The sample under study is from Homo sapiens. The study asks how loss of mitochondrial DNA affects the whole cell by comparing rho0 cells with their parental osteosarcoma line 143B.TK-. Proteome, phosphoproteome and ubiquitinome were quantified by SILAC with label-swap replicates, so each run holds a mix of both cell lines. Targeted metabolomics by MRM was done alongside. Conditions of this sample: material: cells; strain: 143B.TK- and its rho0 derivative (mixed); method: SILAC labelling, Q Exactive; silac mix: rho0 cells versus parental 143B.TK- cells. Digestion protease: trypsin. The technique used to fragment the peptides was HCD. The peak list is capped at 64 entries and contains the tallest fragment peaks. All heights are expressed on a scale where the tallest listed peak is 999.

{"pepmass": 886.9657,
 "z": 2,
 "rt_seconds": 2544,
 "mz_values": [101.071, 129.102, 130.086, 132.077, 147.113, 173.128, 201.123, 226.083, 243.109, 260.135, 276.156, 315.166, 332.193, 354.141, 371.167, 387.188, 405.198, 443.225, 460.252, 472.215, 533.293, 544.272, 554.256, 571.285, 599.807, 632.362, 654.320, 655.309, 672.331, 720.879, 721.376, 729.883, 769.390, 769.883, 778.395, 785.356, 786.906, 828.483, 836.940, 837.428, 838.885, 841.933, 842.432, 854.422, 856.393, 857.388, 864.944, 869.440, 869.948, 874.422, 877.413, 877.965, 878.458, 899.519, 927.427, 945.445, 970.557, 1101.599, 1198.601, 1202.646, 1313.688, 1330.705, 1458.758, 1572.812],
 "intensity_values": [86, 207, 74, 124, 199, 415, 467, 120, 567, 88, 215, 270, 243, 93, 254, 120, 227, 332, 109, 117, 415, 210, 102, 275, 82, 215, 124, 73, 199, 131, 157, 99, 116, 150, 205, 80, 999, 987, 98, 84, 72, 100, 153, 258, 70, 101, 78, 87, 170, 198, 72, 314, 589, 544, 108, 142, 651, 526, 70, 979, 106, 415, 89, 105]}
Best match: TVNQQTMAAPVVKEEK
Match confidence: confident
Next best: -
Formula: C75H129N21O26S
Organism: Homo sapiens
Neutral mass: 1771.917 Da
Peak annotations: 147.113 -> y1 | 276.156 -> y2 | 405.198 -> y3 | 533.293 -> y4 | 632.362 -> y5 | 828.483 -> y7 | 899.519 -> y8 | 970.557 -> y9 | 1101.599 -> y10 | 1202.646 -> y11 | 1330.705 -> y12 | 1458.758 -> y13 | 729.883 -> y13 2+ | 1572.812 -> y14 | 786.906 -> y14 2+ | 201.123 -> b2 | 315.166 -> b3 | 443.225 -> b4 | 571.285 -> b5 | 672.331 -> b6 | 945.445 -> b9 | 129.102 -> y1-H2O | 130.086 -> y1-NH3 | 387.188 -> y3-H2O | 1313.688 -> y12-NH3 | 720.879 -> y13-H2O 2+ | 721.376 -> y13-NH3 2+ | 778.395 -> y14-NH3 2+ | 554.256 -> b5-NH3 | 654.320 -> b6-H2O | 655.309 -> b6-NH3 | 785.356 -> b7-H2O | 856.393 -> b8-H2O | 857.388 -> b8-NH3 | 927.427 -> b9-H2O | 173.128 -> a2 | 877.965 -> precursor-H2O 2+ | 878.458 -> precursor-NH3 2+ | 243.109 -> int NQ | 371.167 -> int NQQ | 472.215 -> int NQQT | 101.071 -> Q immonium